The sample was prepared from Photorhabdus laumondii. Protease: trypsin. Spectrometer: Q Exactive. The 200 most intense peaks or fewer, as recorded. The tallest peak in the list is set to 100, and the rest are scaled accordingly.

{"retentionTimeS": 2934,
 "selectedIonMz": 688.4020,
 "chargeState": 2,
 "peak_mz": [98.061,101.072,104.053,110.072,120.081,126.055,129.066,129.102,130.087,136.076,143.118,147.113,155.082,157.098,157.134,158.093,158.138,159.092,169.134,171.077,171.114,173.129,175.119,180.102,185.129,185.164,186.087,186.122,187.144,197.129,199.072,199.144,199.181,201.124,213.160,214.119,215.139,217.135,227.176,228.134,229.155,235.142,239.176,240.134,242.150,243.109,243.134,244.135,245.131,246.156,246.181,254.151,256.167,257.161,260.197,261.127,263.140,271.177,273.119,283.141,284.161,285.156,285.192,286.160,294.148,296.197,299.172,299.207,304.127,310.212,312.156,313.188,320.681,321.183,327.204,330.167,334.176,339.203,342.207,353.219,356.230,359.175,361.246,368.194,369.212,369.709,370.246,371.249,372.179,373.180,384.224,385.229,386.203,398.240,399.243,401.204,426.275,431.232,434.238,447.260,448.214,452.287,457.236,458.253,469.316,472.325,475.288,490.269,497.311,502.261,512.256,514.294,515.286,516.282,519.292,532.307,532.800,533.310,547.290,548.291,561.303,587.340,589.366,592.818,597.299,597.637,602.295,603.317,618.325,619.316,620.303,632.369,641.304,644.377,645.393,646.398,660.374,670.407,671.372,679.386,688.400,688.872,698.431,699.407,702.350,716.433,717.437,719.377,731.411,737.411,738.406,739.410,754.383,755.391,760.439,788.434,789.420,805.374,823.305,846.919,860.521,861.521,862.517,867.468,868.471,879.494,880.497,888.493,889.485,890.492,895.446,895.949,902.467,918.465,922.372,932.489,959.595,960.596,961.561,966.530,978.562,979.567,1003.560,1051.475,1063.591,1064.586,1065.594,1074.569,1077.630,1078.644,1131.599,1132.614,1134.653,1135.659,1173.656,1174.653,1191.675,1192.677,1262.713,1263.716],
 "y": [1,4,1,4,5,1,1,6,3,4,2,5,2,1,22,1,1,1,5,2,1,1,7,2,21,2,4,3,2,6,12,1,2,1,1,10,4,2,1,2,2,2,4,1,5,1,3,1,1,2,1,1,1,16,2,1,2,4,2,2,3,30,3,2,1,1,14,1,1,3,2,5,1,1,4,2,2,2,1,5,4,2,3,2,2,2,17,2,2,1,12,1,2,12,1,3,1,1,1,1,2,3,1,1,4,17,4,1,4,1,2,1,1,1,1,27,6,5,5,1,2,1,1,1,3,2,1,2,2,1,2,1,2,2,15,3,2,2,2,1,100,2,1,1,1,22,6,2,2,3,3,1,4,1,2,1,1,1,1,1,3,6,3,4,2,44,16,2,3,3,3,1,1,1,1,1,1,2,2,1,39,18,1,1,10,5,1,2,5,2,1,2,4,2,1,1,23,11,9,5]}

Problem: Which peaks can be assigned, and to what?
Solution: 147.11 [y1 +K] | 260.20 [y2 +I] | 361.25 [y3 +T] | 475.29 [y4 +N] | 532.31 [y5 +G] | 645.39 [y6 +I] | 716.43 [y7 +A] | 879.49 [y8 +Y] | 978.56 [y9 +V] | 1077.63 [y10 +V] | 1134.65 [y11 +G] | 1191.68 [y12 +G] | 1262.71 [y13 +A] | 185.13 [b2 +IA] | 242.15 [b3 +G] | 299.17 [b4 +G] | 398.24 [b5 +V] | 497.31 [b6 +V] | 660.37 [b7 +Y] | 731.41 [b8 +A] | 129.10 [y1-18] | 130.09 [y1-17] | 514.29 [y5-18] | 515.29 [y5-17] | 699.41 [y7-17] | 1173.66 [y12-18] | 1174.65 [y12-17] | 587.34 [y12-18(2+)] | 157.13 [a2] | 271.18 [a4] | 370.25 [a5] | 469.32 [a6] | 632.37 [a7] | 688.40 [precursor(2+)] | 101.07 [AG-28 internal] | 129.07 [AG internal] | 143.12 [IG-28 internal] | 157.10 [GV internal] | 171.11 [IG internal] | 186.09 [AGG internal] | 187.14 [TI-28 internal] | 197.13 [TI-18 internal] | 199.14 [VV internal] | 214.12 [GGV internal] | 215.14 [TI internal] | 235.14 [VY-28 internal] | 256.17 [GVV internal] | 263.14 [VY internal] | 273.12 [GNT internal] | 285.16 [IGN internal] | 313.19 [GGVV internal] | 334.18 [VYA internal] | 386.20 [IGNT internal] | 447.26 [VYAI internal] | 136.08 [imm(Y)] | 158.14 [a2 isotope] | 286.16 [IGN internal isotope] | 371.25 [a5 isotope] | 399.24 [b5 isotope] | 533.31 [y5 isotope] | 646.40 [y6 isotope] | 717.44 [y7 isotope] | 880.50 [y8 isotope] | 979.57 [y9 isotope] | 1078.64 [y10 isotope] | 1135.66 [y11 isotope] | 1192.68 [y12 isotope] | 1263.72 [y13 isotope]

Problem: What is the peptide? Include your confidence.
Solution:
#1 IAGGVVYAIGNTIK (confident)

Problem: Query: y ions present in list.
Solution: y1, y2, y3, y4, y5, y6, y7, y8, y9, y10, y11, y12 and y13.

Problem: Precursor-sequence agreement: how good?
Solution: Compared with the calculated m/z (688.4008), the error amounts to +1.7 ppm.

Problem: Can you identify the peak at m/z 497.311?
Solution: The peak at m/z 497.311 belongs to b6, i.e. the first 6 residues (IAGGVV), charge 1+.

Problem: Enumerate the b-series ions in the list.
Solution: b2, b3, b4, b5, b6, b7 and b8.